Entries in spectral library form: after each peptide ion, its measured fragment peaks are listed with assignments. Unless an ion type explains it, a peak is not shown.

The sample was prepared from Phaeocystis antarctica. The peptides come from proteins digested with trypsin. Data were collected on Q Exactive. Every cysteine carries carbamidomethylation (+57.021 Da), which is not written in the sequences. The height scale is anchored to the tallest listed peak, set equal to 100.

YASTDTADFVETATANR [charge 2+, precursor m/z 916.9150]
136.075 56 immonium Y
175.118 16 y1
189.086 18 internal ST
207.112 36 a2
235.107 55 b2
762.374 75 y7
861.448 30 y8
1008.508 71 y9
1123.535 100 y10
1194.585 50 y11
1295.619 54 y12
1410.639 32 y13
Probability: 99%

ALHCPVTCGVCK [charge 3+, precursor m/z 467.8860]
110.071 98 immonium H
129.102 100 y1-H2O
130.086 27 y1-NH3
133.043 62 immonium C(cam)
147.113 33 y1
157.133 48 a2
185.128 27 b2
289.133 13 y2-H2O
307.143 70 y2
317.128 20 internal CGV
322.187 22 b3
463.233 32 y4
482.218 36 b4
623.263 28 y5
724.311 29 y6
Probability: 99%

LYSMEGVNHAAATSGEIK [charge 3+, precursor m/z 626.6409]
130.086 11 y1-NH3
136.076 100 immonium Y
143.082 10 internal AA
147.113 23 y1
159.076 6 internal EG-CO
187.071 6 internal EG
191.084 9 internal SM-CO
219.079 8 internal SM
223.107 4 internal YS-CO
249.159 66 a2
251.102 5 internal YS
260.196 19 y2
277.154 14 b2
348.121 6 internal SME
364.186 6 b3
446.259 5 y4
533.291 6 y5
549.780 5 y11 2+
634.337 6 y6
688.347 8 y7-NH3
692.356 10 y14 2+
705.380 9 y7
757.866 5 y15 2+
776.416 17 y8
801.384 27 y16 2+
847.451 19 y9
882.912 7 y17 2+
984.507 9 y10
1098.546 8 y11
1254.633 5 y13
Probability: 99%